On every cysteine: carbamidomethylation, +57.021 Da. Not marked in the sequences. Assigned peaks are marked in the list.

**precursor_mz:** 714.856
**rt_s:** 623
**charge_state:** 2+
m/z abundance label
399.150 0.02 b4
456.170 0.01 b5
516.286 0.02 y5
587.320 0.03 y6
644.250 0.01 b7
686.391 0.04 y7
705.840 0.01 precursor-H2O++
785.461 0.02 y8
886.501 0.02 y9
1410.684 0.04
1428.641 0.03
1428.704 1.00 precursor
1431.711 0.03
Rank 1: PGEDGSTVVAGNAVR [0.90]
Mods: none
Formula: C58H97N19O23
Theoretical neutral mass: 1427.7005 Da
Share of listed intensity explained: 92%
Cleavages seen: 7 of 14
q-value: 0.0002
Protein: Prepilin-type N-terminal cleavage/methylation domain-containing protein (Amuc_0394, B2UNC1)
Stretches of unproven order: P1-D4, G11-R15

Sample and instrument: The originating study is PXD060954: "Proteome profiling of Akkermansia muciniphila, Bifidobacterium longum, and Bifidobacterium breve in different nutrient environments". Sample species: Akkermansia muciniphila ATCC BAA-835. Experimental condition: strain: ATCC BAA-835; treatment: monoculture; medium: BHI base medium; material: cell pellet; time: 24 h. Proteolytic enzyme: trypsin. MS instrument: timsTOF Pro.